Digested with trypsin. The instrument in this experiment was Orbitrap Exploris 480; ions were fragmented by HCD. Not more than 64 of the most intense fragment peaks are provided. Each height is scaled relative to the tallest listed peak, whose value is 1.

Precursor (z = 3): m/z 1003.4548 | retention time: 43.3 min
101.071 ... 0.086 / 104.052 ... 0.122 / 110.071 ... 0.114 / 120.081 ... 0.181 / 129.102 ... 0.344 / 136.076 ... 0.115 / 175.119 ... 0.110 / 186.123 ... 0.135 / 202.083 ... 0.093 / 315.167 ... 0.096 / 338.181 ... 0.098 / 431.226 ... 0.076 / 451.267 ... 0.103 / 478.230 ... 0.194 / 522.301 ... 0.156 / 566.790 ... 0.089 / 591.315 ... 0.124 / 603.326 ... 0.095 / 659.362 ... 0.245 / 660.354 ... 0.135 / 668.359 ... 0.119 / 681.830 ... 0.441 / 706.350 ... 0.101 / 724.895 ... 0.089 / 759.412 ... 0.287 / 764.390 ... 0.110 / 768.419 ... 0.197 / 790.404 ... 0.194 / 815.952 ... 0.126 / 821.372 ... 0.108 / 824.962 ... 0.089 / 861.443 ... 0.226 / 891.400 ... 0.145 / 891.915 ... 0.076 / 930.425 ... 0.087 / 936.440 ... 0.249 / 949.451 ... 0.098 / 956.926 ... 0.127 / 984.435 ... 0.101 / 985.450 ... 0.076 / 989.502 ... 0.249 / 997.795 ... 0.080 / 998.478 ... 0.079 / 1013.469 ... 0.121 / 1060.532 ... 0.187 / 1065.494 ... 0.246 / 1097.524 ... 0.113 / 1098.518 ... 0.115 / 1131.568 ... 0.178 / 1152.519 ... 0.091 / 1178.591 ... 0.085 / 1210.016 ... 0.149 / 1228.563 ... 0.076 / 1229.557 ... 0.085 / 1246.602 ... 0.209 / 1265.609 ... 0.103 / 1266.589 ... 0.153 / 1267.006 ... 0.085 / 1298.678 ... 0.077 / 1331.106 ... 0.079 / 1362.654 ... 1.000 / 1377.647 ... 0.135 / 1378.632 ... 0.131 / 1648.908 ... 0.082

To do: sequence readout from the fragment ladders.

A neutral mass of 3007.343 Da follows from the precursor at m/z 1003.4548 with charge 3+.

y ions: C-terminus first, starting mass water plus a proton (19.018):
y1 175.119: +156.101 = R
y2 338.181: +163.062 = Y
y3 451.267: +113.086 = L/I
y4 522.301: +71.034 = A
y5 659.362: +137.061 = H
y6 790.404: +131.042 = M
y7 861.443: +71.039 = A
y8 989.502: +128.059 = Q
y9 1060.532: +71.030 = A
y10 1131.568: +71.036 = A
y11 1246.602: +115.034 = D
y12 1377.647: +131.045 = M
What remains between the final y ion and the whole peptide (MH+)? 1630.70 = an unassigned stretch

The b-ion series, read from the N-terminus, with a start of 1.007 (one proton):
b? 478.230: +477.223 = an unassigned stretch
b? 591.315: +113.085 = L/I
b? 706.350: +115.035 = D
b? 821.372: +115.022 = D
b? 984.435: +163.063 = Y
b? 1097.524: +113.089 = L/I
b? 1228.563: +131.039 = M

The complement of y 1377.647 lies 403.15 from b 1228.563: an unassigned stretch

Result: [477.223]LDDYLM[403.15]MDAAQAMHALYR, incomplete where a mass is shown. Read L as L or I.

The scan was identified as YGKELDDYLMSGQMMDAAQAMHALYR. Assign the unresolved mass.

YGKE accounts for the 477.223 gap (calc. 477.222).
SGQM accounts for the 403.15 gap (calc. 403.153).
The whole peptide comes to 3007.334 Da, against 3007.343 measured.

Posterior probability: 99%
Fragment ions:
| m/z | ion |
|---|---|
| 101.071 | imm(Q) |
| 104.052 | imm(M) |
| 110.071 | imm(H) |
| 136.076 | imm(Y) |
| 175.119 | y1 |
| 315.167 | int(GKE) |
| 338.181 | y2 |
| 431.226 | y7^2 |
| 451.267 | y3 |
| 478.230 | b4 |
| 522.301 | y4 |
| 591.315 | b5 |
| 659.362 | y5 |
| 706.350 | b6 |
| 790.404 | y6 |
| 821.372 | b7 |
| 861.443 | y7 |
| 984.435 | b8 |
| 989.502 | y8 |
| 997.795 | prec-NH3^3 |
| 1060.532 | y9 |
| 1097.524 | b9 |
| 1131.568 | y10 |
| 1228.563 | b10 |
| 1229.557 | y11-NH3 |
| 1246.602 | y11 |
| 1377.647 | y12 |